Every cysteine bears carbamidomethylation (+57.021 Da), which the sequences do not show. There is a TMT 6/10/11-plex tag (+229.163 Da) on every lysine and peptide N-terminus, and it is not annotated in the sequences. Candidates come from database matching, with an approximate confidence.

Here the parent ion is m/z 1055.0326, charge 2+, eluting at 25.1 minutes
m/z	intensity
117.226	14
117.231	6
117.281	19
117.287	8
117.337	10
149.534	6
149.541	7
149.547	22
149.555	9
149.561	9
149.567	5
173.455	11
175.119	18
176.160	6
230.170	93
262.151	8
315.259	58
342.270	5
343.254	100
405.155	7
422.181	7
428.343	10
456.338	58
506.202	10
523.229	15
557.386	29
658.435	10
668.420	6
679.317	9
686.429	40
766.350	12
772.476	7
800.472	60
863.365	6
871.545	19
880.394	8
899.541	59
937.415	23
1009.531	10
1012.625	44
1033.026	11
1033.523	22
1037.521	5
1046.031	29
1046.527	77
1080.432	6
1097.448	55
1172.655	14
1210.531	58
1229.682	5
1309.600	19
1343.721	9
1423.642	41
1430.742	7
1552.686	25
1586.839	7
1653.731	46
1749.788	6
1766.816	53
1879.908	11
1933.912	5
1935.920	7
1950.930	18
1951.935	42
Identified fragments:
175.12 y1 +R
262.15 y2 +S
422.18 y3 +C
523.23 y4 +T
679.32 y6 +GV
766.35 y7 +S
880.39 y8 +N
937.42 y9 +G
1097.45 y10 +C
1210.53 y11 +I
1309.60 y12 +V
1423.64 y13 +N
1552.69 y14 +E
1653.73 y15 +T
1766.82 y16 +L
343.25 b1 +I
456.34 b2 +L
557.39 b3 +T
686.43 b4 +E
800.47 b5 +N
899.54 b6 +V
1012.63 b7 +I
1172.66 b8 +C
1229.68 b9 +G
1343.72 b10 +N
1430.74 b11 +S
1586.84 b13 +GV
405.16 y3-NH3
506.20 y4-NH3
863.37 y8-NH3
1749.79 y16-NH3
668.42 b4-H2O
315.26 a1
428.34 a2
658.44 a4
772.48 a5
871.55 a6
1046.03 parent-H2O^2+
1046.53 parent-NH3^2+
230.17 intact tag
Interpretation: ILTENVICGNSGVTCSR
Assignment confidence: high
Molecular formula: C83[13C]4H150N25[15N]O30S2
Calculated monoisotopic mass: 2108.0557 Da
Precursor mass error: -2.4 ppm
Matched intensity: 81%
Bond coverage: 15 of 16
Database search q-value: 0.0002
Source protein: Mucin-6 (MUC6, Q6W4X9)
Protein's organism: Homo sapiens
Measured neutral mass: 2108.051 Da
Order not shown by the fragments: G12-V13

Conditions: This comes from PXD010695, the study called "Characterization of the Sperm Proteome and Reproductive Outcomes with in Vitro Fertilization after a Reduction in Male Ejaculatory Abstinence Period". Species of origin: Homo sapiens. Enzyme used for proteolysis: trypsin. The instrument in this experiment was Orbitrap Fusion; ions were fragmented by HCD.